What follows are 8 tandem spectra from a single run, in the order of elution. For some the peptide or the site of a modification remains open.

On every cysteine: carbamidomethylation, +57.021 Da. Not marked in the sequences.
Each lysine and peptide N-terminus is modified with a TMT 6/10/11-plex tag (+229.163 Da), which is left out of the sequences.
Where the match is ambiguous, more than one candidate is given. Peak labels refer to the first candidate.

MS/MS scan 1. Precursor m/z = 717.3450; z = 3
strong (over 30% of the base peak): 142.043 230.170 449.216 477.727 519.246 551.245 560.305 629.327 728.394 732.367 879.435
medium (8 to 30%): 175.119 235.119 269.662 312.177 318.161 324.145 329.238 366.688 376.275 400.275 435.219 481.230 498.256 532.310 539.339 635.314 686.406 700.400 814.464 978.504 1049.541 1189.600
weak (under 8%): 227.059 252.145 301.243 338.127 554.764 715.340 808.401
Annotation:
y1 +R: 175.119
y2 +H: 312.177
y3 +W: 498.256
y4 +H: 635.314
y4^2: 318.161
y5 +P: 732.367
y5^2: 366.688
y6 +F: 879.435
y3-NH3: 481.230
y5-NH3: 715.340
cleaved tag: 230.170
Putative peptide: PCCVHGM(+15.99)AIFPHWHR
Match probability: 80%
Other possibilities: PCCVH(+15.99)GMAIFPHWHR, 5%
Same sequence; the site is what is uncertain.

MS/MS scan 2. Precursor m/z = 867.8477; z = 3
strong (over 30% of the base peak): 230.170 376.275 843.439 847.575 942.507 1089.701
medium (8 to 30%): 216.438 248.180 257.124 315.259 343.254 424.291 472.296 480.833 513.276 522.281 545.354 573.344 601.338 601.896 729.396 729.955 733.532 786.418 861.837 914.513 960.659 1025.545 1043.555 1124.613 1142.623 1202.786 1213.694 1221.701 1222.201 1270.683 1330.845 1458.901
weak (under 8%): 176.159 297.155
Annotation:
y1 +K: 376.275
y2 +K: 733.532
y3 +N: 847.575
y3^2: 424.291
y4 +I: 960.659
y4^2: 480.833
y5 +E: 1089.701
y5^2: 545.354
y6 +I: 1202.786
y6^2: 601.896
y7 +Q: 1330.845
y8 +Q: 1458.901
y8^2: 729.955
b1 +L: 343.254
b2 +E: 472.296
b3 +E: 601.338
b4 +Q: 729.396
b5 +G: 786.418
b6 +G: 843.439
b7 +V: 942.507
b8 +T: 1043.555
b9 +V: 1142.623
b10 +Q: 1270.683
b8-H2O: 1025.545
b9-H2O: 1124.613
a1: 315.259
a3: 573.344
a7: 914.513
prec-NH3^3: 861.837
QQ internal: 257.124
cleaved tag: 230.170
Putative peptide: LEEQGGVTVQQIEINKK picked at isotope +1
Match probability: 99%

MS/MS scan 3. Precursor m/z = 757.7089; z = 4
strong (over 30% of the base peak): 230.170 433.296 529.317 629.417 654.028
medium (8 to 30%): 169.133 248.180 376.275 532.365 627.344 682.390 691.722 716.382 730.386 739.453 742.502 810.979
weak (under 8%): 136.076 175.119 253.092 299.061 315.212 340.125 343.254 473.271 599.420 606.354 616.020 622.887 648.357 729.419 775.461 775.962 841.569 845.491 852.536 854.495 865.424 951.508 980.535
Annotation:
y1 +K: 376.275
y2 +G: 433.296
y3 +V: 532.365
y4 +P: 629.417
y4^2: 315.212
y5 +I: 742.502
y6 +V: 841.569
b1 +L: 343.254
b3 +AD: 529.317
b5 +PL: 739.453
b6 +I: 852.536
b9^2 +VHR: 622.887
b12^2 +PAH: 775.461
b13^2 +A: 810.979
b14^2 +S: 854.495
b16^2 +HD: 980.535
b16^3: 654.028
b17^3 +I: 691.722
b18^3 +L: 729.419
b14-H2O^2: 845.491
HD internal: 253.092
SHD internal: 340.125
cleaved tag: 230.170
b12^2 isotope: 775.962
Putative peptide: LADPLIVHRPAHASHDILVIPVGK picked at isotope +1
Match probability: 99%

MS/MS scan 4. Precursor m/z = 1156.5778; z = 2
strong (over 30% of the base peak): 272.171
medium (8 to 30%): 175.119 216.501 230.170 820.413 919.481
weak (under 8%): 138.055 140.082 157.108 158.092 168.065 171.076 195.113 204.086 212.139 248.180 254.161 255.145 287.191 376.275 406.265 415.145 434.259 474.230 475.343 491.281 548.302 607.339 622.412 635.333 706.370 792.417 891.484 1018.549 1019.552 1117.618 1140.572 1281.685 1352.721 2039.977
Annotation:
y1 +R: 175.119
y2 +P: 272.171
y4 +SD: 474.230
b1 +G: 287.191
b2 +F: 434.259
b3 +G: 491.281
b4 +G: 548.302
b5 +S: 635.333
b6 +A: 706.370
b7 +N: 820.413
b8 +V: 919.481
b9 +V: 1018.549
b10 +V: 1117.618
y1-H2O: 157.108
y1-NH3: 158.092
y2-H2O: 254.161
y2-NH3: 255.145
a2: 406.265
a5: 607.339
a7: 792.417
a8: 891.484
PDSD internal: 415.145
cleaved tag: 230.170
b9 isotope: 1019.552
Putative peptide: GFGGSANVVVYACLPDSDPR picked at isotope +2
Match probability: 99%

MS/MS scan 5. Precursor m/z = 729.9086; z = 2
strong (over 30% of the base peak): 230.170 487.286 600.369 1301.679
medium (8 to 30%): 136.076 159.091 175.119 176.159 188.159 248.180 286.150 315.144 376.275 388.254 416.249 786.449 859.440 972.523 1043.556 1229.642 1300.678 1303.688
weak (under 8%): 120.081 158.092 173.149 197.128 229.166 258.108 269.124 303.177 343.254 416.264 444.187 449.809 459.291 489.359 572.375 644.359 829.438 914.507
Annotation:
y1 +R: 175.119
y2 +Q: 303.177
y3 +L: 416.264
y6 +WQE: 859.440
y7 +I: 972.523
b1 +W: 416.249
b2 +A: 487.286
b3 +I: 600.369
b4 +W: 786.449
b5 +Q: 914.507
b6 +E: 1043.556
y1-NH3: 158.092
y2-NH3: 286.150
a1: 388.254
a2: 459.291
a3: 572.375
QE internal: 258.108
WQ internal: 315.144
WQE internal: 444.187
imm(W): 159.091
cleaved tag: 230.170
Putative peptide: WAIWQELQR
Match probability: 99%

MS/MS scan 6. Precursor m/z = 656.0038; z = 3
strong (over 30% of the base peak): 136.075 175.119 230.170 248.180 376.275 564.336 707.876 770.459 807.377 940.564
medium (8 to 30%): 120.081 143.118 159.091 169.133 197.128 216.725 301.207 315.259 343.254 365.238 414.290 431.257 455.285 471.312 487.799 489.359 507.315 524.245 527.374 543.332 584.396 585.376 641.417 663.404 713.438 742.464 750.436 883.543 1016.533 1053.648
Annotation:
y1 +R: 175.119
y4 +SFD: 524.245
y6 +PW: 807.377
b1 +A: 301.207
b2 +I: 414.290
b3 +L: 527.374
b4 +G: 584.396
b5 +G: 641.417
b6 +E: 770.459
b7 +L: 883.543
a6: 742.464
imm(F): 120.081
imm(W): 159.091
cleaved tag: 230.170
Putative peptide: AILGGELEM(+15.99)PWSFDR
Match probability: 99%

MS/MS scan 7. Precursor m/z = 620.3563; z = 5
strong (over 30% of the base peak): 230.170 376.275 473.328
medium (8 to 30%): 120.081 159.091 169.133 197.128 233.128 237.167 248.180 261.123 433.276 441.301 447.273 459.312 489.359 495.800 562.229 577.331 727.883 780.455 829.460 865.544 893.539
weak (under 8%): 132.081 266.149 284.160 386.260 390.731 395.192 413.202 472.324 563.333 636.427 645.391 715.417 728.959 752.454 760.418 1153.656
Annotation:
y1 +K: 376.275
y2 +P: 473.328
y2^2: 237.167
y9^2: 728.959
b6: 780.455
b6^2: 390.731
b7 +I: 893.539
b7^2: 447.273
b8^2 +P: 495.800
b9 +Y: 1153.656
b9^2: 577.331
b11^2 +WD: 727.883
a7: 865.544
PV-CO internal: 169.133
PV internal: 197.128
PY-CO internal: 233.128
PY internal: 261.123
PVS-H2O internal: 266.149
PVS internal: 284.160
PVSE internal: 413.202
TK-H2O internal: 441.301
TK internal: 459.312
PYWD internal: 562.229
WTK internal: 645.391
DWTK internal: 760.418
imm(W): 159.091
cleaved tag: 230.170
Putative peptide: HGSLVGIPYWDWTKPVSELPK picked at isotope +1
Match probability: 90%

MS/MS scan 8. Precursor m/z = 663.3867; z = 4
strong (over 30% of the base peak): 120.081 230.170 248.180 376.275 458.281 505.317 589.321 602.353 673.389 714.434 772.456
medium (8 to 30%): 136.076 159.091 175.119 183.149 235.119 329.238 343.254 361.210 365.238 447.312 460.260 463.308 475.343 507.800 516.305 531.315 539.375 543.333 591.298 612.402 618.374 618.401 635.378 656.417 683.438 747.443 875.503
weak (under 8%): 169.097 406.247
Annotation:
y1 +K: 376.275
y2 +E: 505.317
y3 +L: 618.401
y4 +E: 747.443
y5 +Q: 875.503
b1 +M: 361.210
b3 +LG: 531.315
b4 +A: 602.353
b5 +A: 673.389
b6 +V: 772.456
cleaved tag: 230.170
Putative peptide: MLGAAVVESDKTIQELEK picked at isotope +2
Match probability: 99%

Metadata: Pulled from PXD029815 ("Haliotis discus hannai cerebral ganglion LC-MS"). Species: Haliotis discus hannai. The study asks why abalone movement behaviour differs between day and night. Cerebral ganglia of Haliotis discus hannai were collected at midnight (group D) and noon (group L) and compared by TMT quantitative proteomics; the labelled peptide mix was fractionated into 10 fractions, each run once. Digestion of the proteins employed trypsin. Acquisition: HCD on LTQ FT.